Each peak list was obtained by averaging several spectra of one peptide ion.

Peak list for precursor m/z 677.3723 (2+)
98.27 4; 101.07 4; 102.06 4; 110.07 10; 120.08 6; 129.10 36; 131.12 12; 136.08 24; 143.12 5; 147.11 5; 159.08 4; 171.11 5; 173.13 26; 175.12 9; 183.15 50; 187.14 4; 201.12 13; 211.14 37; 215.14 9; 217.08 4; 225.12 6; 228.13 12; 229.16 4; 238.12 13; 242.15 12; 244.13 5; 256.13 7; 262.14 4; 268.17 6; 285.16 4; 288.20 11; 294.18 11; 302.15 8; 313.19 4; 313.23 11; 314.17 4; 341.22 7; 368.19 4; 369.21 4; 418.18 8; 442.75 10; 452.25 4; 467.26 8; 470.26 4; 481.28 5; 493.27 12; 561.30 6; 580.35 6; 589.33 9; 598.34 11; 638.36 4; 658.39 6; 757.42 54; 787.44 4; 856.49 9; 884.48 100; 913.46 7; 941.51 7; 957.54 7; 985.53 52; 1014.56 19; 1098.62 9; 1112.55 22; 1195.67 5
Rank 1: ASPITPEQIEIR
How sure: 0.99
PTMs: none | Formula: C59H100N16O20
Fragment ions:
Q immonium 101.07
E immonium 102.06
b2 159.08
y1 175.12
a3 228.13
b3-H2O 238.12
b3 256.13
y2 288.20
a4 341.22
b4 369.21
y7^2 442.75
b5-H2O 452.25
b5 470.26
y8^2 493.27
y10-H2O^2 589.33
y10^2 598.34
y5 658.39
y6 787.44
y7 884.48
y8 985.53
y9 1098.62
y10 1195.67

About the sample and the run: The sample comes from Escherichia coli. Frag. method: HCD.